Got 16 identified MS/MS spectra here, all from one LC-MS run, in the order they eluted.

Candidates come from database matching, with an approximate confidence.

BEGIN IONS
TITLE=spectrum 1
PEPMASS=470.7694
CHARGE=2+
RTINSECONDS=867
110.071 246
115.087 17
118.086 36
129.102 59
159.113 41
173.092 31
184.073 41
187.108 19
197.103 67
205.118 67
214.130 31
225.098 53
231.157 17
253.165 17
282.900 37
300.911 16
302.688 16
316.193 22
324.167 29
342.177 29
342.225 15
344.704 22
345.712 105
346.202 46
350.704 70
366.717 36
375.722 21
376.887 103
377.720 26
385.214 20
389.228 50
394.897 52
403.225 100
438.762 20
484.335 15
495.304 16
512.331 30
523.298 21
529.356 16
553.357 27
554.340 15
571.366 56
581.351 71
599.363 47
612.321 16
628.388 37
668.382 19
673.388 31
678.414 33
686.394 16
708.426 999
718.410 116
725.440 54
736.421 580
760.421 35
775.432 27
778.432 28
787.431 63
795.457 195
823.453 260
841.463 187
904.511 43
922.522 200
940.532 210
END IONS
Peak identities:
* 118.086 = y1
* 205.118 = y2
* 342.177 = y3
* 214.130 = b2
* 342.225 = b3
* 512.331 = b5
* 599.363 = b6
* 736.421 = b7
* 823.453 = b8
* 187.108 = y2-H2O
* 324.167 = y3-H2O
* 197.103 = b2-NH3
* 495.304 = b5-NH3
* 581.351 = b6-H2O
* 718.410 = b7-H2O
* 403.225 = b8-H2O^2+
* 708.426 = a7
* 795.457 = a8
* 940.532 = prec
* 110.071 = imm. H
Peptide call: GRKLGSHSV
Certainty: very strong, 99%
Monoisotopic mass: 939.5250 Da
Residues the ladder does not order: G1-R2, L4-G5
Probably co-isolated: KRKASGPPV/2 at m/z 470.29, with b4 484.335, b5 571.366, b6 628.388, b7 725.440

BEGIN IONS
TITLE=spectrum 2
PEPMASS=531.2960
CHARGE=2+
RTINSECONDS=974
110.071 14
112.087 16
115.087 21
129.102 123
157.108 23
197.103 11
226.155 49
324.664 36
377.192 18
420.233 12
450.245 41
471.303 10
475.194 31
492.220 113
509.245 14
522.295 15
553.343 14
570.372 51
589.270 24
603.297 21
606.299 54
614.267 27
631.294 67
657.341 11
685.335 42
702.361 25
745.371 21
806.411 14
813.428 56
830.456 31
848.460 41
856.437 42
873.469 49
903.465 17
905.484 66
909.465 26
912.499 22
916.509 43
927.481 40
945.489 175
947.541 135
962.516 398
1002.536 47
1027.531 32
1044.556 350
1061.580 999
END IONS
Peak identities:
* 570.372 = y5
* 848.460 = y7
* 905.484 = y8
* 377.192 = b3
* 492.220 = b4
* 324.664 = b5^2+
* 745.371 = b6
* 873.469 = b7
* 553.343 = y5-NH3
* 830.456 = y7-H2O
* 197.103 = b2-NH3
* 475.194 = b4-NH3
* 631.294 = b5-NH3
* 856.437 = b7-NH3
* 927.481 = b8-NH3
* 522.295 = prec-H2O^2+
* 1061.580 = prec
* 112.087 = imm. R-NH3
Peptide call: RGYDRPKAV
Certainty: very strong, 99%
Monoisotopic mass: 1060.5778 Da
Residues the ladder does not order: A8-V9

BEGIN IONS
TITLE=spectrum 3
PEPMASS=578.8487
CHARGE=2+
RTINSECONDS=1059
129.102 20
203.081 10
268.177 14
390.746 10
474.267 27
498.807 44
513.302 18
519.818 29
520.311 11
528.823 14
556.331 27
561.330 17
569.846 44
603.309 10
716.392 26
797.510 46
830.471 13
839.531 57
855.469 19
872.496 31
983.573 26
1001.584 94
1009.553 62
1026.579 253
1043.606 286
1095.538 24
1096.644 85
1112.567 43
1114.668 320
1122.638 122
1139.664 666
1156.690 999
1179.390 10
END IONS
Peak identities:
* 474.267 = y4
* 603.309 = y5
* 716.392 = y6
* 872.496 = y7
* 839.531 = b6
* 513.302 = b8^2+
* 855.469 = y7-NH3
* 268.177 = b2-NH3
* 569.846 = prec-H2O^2+
* 1156.690 = prec
Peptide call: KRRLEREGL
Certainty: strong, 90%
Monoisotopic mass: 1155.6836 Da
Residues the ladder does not order: K1-R2, E7-G8

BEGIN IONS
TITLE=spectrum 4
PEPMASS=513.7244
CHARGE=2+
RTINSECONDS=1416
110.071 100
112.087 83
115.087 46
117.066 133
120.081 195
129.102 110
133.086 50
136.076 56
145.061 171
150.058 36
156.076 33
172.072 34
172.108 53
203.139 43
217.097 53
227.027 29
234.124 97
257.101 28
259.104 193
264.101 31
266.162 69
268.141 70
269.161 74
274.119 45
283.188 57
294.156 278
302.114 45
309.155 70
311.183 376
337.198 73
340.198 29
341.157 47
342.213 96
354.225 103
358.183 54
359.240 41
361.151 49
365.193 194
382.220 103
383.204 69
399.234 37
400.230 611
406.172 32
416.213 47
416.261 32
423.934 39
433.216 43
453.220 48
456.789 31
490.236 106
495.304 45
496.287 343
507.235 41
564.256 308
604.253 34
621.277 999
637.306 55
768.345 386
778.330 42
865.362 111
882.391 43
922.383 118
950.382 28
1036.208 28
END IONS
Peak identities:
* 150.058 = y1
* 264.101 = y2
* 507.235 = y4
* 564.256 = y5
* 621.277 = y6
* 768.345 = y7
* 882.391 = y8
* 145.061 = b2
* 259.104 = b3
* 406.172 = b4
* 274.119 = y5-NH3^2+
* 604.253 = y6-NH3
* 865.362 = y8-NH3
* 922.383 = y9-NH3
* 117.066 = a2
* 172.072 = int(GN)
* 358.183 = int(SRN)
* 112.087 = imm. R-NH3
* 120.081 = imm. F
Peptide call: SGNFGGSRNM
Certainty: very strong, 99%
Monoisotopic mass: 1025.4349 Da
Residues the ladder does not order: S1-G2, S7-R8

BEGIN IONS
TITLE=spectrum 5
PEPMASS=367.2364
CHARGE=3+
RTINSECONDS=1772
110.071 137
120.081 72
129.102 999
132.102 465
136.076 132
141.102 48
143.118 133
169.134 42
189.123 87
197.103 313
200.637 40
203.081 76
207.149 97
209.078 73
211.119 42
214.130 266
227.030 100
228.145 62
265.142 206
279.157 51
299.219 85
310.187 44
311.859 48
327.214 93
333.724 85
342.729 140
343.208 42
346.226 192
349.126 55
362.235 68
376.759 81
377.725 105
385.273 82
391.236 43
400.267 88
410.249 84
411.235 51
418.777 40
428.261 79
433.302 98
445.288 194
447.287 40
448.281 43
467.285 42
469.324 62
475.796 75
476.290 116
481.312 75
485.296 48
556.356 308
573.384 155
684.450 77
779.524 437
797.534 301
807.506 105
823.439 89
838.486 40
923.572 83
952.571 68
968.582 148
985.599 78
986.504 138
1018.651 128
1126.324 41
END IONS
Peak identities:
* 132.102 = y1
* 189.123 = y2
* 214.130 = b2
* 327.214 = b3
* 428.261 = b4
* 556.356 = b5
* 684.450 = b6
* 342.729 = b6^2+
* 797.534 = b7
* 197.103 = b2-NH3
* 310.187 = b3-NH3
* 410.249 = b4-H2O
* 411.235 = b4-NH3
* 333.724 = b6-H2O^2+
* 779.524 = b7-H2O
* 447.287 = b8-H2O^2+
* 475.796 = b9-H2O^2+
* 476.290 = b9-NH3^2+
* 299.219 = a3
* 400.267 = a4
Peptide call: GRLTKKLNGL
Certainty: very strong, 99%
Monoisotopic mass: 1098.6873 Da
Residues the ladder does not order: G1-R2

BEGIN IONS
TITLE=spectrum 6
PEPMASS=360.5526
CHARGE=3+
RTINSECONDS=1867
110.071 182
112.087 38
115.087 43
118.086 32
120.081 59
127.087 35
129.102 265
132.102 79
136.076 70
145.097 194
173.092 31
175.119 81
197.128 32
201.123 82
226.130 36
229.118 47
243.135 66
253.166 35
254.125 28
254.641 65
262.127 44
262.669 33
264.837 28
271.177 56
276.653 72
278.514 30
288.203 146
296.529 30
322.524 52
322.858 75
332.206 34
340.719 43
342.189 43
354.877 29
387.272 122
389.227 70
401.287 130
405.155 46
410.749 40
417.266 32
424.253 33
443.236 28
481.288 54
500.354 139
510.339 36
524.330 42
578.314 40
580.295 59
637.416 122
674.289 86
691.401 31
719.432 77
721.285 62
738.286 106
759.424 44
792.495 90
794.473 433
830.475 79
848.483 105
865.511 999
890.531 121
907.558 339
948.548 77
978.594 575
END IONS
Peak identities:
* 132.102 = y1
* 288.203 = y2
* 401.287 = y3
* 500.354 = y4
* 637.416 = y5
* 907.558 = y7
* 978.594 = y8
* 173.092 = b2
* 443.236 = b4
* 580.295 = b5
* 948.548 = b8
* 271.177 = y2-NH3
* 890.531 = y7-NH3
* 481.288 = y8-NH3^2+
* 145.097 = a2
* 354.877 = prec-NH3^3+
* 342.189 = int(ANR)
* 110.071 = imm. H
* 112.087 = imm. R-NH3
Peptide call: TANRHVLRI
Certainty: very strong, 99%
Monoisotopic mass: 1078.6360 Da
Residues the ladder does not order: N3-R4

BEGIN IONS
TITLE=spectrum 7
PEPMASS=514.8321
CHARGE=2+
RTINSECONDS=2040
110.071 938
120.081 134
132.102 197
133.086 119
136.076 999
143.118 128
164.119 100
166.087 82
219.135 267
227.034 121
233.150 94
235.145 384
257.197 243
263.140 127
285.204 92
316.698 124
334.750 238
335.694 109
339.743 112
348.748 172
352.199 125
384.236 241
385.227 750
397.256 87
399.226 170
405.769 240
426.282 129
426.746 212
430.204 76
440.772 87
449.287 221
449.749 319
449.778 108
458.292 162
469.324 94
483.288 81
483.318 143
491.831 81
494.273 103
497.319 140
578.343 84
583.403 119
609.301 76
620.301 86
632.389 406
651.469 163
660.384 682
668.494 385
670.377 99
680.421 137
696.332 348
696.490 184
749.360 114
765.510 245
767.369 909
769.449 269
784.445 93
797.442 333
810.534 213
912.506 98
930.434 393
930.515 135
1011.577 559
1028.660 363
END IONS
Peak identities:
* 132.102 = y1
* 219.135 = y2
* 285.204 = b2
* 583.403 = b5
* 696.490 = b6
* 348.748 = b6^2+
* 810.534 = b7
* 405.769 = b7^2+
* 449.287 = b8^2+
* 339.743 = b6-H2O^2+
* 397.256 = b7-NH3^2+
* 440.772 = b8-NH3^2+
* 668.494 = a6
* 1028.660 = prec
Peptide call: KRKLGINSL
Certainty: strong, 90%
Monoisotopic mass: 1027.6502 Da
Residues the ladder does not order: K1-R2, K3-G5

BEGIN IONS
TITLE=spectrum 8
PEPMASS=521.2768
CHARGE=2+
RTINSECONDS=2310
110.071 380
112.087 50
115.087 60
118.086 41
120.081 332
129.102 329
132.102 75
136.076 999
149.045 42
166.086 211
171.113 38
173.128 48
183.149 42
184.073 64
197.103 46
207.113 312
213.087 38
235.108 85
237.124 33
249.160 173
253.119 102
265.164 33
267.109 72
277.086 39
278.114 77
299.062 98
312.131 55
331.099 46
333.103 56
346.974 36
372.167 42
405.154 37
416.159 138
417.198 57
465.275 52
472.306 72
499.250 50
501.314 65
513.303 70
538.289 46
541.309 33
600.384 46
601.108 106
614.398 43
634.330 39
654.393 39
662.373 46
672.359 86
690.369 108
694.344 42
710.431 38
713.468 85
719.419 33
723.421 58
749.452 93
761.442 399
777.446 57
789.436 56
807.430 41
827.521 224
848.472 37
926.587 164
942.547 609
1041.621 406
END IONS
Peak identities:
* 166.086 = y1
* 253.119 = y2
* 690.369 = b6
* 789.436 = b7
* 235.108 = y2-H2O
* 672.359 = b6-H2O
* 662.373 = a6
* 761.442 = a7
* 112.087 = imm. R-NH3
* 120.081 = imm. F
Peptide call: KRFNGSVSF
Certainty: strong, 90%
Monoisotopic mass: 1040.5403 Da
Residues the ladder does not order: K1-S6
Probably co-isolated: DGRLVINRV/2 at m/z 521.31, with y1 118.086, y4 501.314, b5 541.309, y5 600.384, b6 654.393, y6 713.468, y8 926.587

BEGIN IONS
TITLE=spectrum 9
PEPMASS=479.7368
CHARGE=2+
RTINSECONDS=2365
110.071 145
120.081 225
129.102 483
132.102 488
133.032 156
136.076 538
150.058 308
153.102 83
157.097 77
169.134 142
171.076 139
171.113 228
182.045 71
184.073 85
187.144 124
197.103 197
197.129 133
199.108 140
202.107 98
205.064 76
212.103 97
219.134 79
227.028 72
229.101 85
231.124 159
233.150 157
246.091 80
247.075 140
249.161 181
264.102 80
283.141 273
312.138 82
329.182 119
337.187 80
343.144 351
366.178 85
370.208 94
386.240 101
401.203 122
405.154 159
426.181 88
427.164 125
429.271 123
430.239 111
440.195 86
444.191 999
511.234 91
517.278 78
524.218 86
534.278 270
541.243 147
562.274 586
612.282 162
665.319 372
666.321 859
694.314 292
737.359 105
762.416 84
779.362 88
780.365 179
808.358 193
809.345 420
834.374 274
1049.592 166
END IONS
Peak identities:
* 132.102 = y1
* 233.150 = y2
* 199.108 = b2
* 444.191 = b4
* 541.243 = b5
* 612.282 = b6
* 329.182 = y3-H2O
* 401.203 = y4-NH3
* 312.138 = b3-H2O
* 426.181 = b4-H2O
* 427.164 = b4-NH3
* 524.218 = b5-NH3
* 171.113 = a2
* 283.141 = int(NPA)
* 343.144 = int(PMN)
* 440.195 = int(PMNP)
* 511.234 = int(PMNPA)
Peptide call: TPMNPANTI
Certainty: very strong, 99%
Monoisotopic mass: 957.4590 Da
Residues the ladder does not order: T1-P2, M3-N4

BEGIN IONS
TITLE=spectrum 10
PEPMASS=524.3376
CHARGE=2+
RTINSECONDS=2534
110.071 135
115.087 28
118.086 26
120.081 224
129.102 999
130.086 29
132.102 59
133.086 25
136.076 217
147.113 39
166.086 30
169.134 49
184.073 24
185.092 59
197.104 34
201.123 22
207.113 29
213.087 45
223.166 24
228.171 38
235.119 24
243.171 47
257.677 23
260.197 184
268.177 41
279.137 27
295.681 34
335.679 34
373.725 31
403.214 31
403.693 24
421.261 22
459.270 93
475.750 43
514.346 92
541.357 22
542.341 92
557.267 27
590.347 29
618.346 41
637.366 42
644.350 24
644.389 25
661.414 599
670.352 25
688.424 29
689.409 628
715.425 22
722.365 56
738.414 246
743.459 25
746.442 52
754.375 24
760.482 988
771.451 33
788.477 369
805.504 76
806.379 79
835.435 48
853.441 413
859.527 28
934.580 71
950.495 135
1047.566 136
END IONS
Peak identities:
* 132.102 = y1
* 260.197 = y2
* 542.341 = b5
* 689.409 = b6
* 788.477 = b7
* 243.171 = y2-NH3
* 746.442 = y7-NH3
* 373.725 = y7-NH3^2+
* 268.177 = b2-NH3
* 771.451 = b7-NH3
* 514.346 = a5
* 661.414 = a6
* 760.482 = a7
* 120.081 = imm. F
Peptide call: KRASVFVKL
Certainty: very strong, 99%
Monoisotopic mass: 1046.6600 Da
Residues the ladder does not order: K1-V5

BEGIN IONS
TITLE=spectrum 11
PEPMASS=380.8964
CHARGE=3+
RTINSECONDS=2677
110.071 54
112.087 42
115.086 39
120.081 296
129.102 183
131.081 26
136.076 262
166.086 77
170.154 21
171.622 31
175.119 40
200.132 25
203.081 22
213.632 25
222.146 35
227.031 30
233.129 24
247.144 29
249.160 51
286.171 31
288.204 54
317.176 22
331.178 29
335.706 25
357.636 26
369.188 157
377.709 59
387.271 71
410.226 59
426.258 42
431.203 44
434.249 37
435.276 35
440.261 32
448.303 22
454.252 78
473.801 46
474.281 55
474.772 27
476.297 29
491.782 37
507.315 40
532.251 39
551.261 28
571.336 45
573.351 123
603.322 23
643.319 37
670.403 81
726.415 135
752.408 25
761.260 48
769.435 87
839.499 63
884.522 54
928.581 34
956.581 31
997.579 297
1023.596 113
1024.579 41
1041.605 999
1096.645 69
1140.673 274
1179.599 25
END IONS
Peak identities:
* 387.271 = y3
* 573.351 = y4
* 670.403 = y5
* 335.706 = y5^2+
* 377.709 = b6^2+
* 434.249 = b7^2+
* 1023.596 = b8
* 454.252 = b4-NH3
* 1140.673 = prec
* 112.087 = imm. R-NH3
Peptide call: RRGTPWLRV
Certainty: strong, 90%
Monoisotopic mass: 1139.6676 Da
Residues the ladder does not order: R1-T4

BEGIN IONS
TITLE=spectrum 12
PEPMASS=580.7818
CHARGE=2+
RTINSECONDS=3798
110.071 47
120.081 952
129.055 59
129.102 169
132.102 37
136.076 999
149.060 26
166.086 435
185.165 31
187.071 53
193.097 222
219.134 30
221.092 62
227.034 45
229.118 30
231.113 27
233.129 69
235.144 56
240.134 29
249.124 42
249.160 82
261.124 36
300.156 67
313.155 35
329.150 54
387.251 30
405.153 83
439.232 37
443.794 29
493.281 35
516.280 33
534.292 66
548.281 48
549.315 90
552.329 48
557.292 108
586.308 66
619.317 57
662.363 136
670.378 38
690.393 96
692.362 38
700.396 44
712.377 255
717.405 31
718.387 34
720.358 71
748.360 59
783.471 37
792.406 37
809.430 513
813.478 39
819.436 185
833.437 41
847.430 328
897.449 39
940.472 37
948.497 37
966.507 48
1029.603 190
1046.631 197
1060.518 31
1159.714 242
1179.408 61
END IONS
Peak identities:
* 166.086 = y1
* 549.315 = y4
* 712.377 = y5
* 809.430 = y6
* 940.472 = y7
* 221.092 = b2
* 792.406 = y6-NH3
* 193.097 = a2
* 233.129 = int(PY-CO)
* 261.124 = int(PY)
* 120.081 = imm. F
* 136.076 = imm. Y
Peptide call: GYMPYLNRF
Certainty: very strong, 99%
Monoisotopic mass: 1159.5485 Da
Residues the ladder does not order: G1-Y2, L6-R8
Probably co-isolated: VYERAVEFF/2 at m/z 580.29, with y2 313.155, b4 548.281, b5 619.317, b6 718.387, b7 847.430, y7 897.449

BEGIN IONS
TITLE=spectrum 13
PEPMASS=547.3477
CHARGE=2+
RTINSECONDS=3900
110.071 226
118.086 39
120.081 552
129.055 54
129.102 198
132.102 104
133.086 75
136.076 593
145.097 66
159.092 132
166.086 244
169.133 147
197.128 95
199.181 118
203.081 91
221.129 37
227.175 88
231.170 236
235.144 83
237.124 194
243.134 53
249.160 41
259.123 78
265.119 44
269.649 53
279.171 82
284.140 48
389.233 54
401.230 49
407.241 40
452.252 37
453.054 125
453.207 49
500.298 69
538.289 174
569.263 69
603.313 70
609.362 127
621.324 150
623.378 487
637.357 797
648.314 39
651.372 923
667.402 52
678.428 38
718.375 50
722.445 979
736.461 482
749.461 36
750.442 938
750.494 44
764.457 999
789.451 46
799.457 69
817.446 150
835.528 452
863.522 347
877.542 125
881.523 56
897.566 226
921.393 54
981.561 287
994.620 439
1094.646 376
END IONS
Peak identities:
* 118.086 = y1
* 231.170 = y2
* 750.494 = y6
* 897.566 = y7
* 994.620 = y8
* 197.128 = b2
* 500.298 = b4
* 637.357 = b5
* 750.442 = b6
* 863.522 = b7
* 169.133 = a2
* 609.362 = a5
* 722.445 = a6
* 835.528 = a7
* 401.230 = int(PFR)
* 538.289 = int(PFRH)
* 651.372 = int(PFRHL)
* 764.457 = int(PFRHLL)
* 110.071 = imm. H
* 120.081 = imm. F
Peptide call: VPFRHLLLV
Certainty: very strong, 99%
Monoisotopic mass: 1092.6808 Da
Residues the ladder does not order: none

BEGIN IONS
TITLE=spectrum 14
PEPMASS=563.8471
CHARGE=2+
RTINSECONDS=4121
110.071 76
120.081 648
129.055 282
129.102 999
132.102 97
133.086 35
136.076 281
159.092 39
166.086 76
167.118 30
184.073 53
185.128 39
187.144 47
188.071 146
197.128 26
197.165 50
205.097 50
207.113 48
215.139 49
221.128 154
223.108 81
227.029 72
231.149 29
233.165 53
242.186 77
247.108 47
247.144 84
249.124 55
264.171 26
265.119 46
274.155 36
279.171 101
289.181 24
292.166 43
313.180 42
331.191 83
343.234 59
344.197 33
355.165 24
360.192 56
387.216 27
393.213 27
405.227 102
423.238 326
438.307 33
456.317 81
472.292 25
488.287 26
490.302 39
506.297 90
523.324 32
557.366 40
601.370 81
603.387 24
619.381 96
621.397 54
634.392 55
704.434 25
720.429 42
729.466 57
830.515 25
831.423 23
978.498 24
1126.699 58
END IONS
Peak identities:
* 132.102 = y1
* 279.171 = y2
* 621.397 = y5
* 292.166 = b2
* 393.213 = b3
* 506.297 = b4
* 634.392 = b5
* 603.387 = y5-H2O
* 274.155 = b2-H2O
* 488.287 = b4-H2O
* 729.466 = b6-H2O
* 830.515 = b7-H2O
* 264.171 = a2
* 343.234 = int(TLK)
* 456.317 = int(TLKL)
* 490.302 = int(KLTF)
* 120.081 = imm. F
* 136.076 = imm. Y
Peptide call: KYTLKLTFI
Certainty: very strong, 99%
Monoisotopic mass: 1125.6798 Da
Residues the ladder does not order: K1-Y2, L6-T7

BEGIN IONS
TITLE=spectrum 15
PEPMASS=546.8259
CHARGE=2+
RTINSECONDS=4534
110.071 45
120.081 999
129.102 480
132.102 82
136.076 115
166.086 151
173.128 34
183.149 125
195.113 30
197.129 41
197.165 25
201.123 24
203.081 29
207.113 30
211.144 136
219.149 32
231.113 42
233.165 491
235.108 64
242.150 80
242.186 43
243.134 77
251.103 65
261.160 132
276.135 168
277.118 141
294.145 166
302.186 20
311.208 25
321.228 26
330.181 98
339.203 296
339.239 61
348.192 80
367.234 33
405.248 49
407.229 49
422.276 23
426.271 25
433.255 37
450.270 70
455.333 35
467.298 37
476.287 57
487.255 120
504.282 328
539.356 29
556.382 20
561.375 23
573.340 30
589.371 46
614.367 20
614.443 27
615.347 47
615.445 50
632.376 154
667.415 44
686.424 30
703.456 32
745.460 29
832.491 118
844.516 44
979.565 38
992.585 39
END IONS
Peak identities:
* 166.086 = y1
* 294.145 = y2
* 407.229 = y3
* 504.282 = y4
* 632.376 = y5
* 745.460 = y6
* 832.491 = y7
* 979.565 = y8
* 261.160 = b2
* 348.192 = b3
* 589.371 = b5
* 686.424 = b6
* 276.135 = y2-H2O
* 277.118 = y2-NH3
* 487.255 = y4-NH3
* 615.347 = y5-NH3
* 330.181 = b3-H2O
* 233.165 = a2
* 561.375 = a5
* 173.128 = int(SI-CO)
* 183.149 = int(PL-CO)
* 201.123 = int(SI)
* 207.113 = int(FS-CO)
* 211.144 = int(PL)
* 235.108 = int(FS)
* 242.150 = int(LQ)
* 242.186 = int(IK)
* 339.203 = int(PLQ)
* 339.239 = int(IKP)
* 426.271 = int(SIKP)
* 467.298 = int(KPLQ)
* 476.287 = int(FSIK)
* 120.081 = imm. F
Peptide call: IFSIKPLQF
Certainty: very strong, 99%
Monoisotopic mass: 1091.6379 Da
Residues the ladder does not order: none

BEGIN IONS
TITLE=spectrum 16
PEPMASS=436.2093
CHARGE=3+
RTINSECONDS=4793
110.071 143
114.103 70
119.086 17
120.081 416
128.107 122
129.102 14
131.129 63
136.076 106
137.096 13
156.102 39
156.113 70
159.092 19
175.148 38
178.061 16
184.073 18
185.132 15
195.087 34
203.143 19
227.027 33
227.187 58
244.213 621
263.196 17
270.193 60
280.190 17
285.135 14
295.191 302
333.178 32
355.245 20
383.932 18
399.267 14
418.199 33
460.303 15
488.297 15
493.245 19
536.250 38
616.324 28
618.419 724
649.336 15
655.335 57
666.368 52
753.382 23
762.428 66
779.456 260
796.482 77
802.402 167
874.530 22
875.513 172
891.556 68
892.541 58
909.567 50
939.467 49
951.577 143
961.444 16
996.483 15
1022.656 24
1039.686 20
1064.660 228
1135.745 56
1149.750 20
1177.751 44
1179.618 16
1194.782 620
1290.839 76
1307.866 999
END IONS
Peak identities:
* 655.335 = y4
* 802.402 = y5
* 939.467 = y6
* 996.483 = y7
* 110.071 = imm. H
* 120.081 = imm. F
* 136.076 = imm. Y
* 159.092 = imm. W
Peptide call: FYGHFFRFW
Certainty: strong, 90%
Monoisotopic mass: 1305.6083 Da
Residues the ladder does not order: F1-Y2, F6-W9

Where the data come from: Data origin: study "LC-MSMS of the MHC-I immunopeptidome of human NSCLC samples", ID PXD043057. The material is from Homo sapiens. Sample conditions: material: lung tumor tissue; clinical group: non-small cell lung carcinoma; extract: MHC class I immunoprecipitation (W6/32), eluted peptides. No protease step here; the peptides were measured undigested. Instrument used: orbitrap.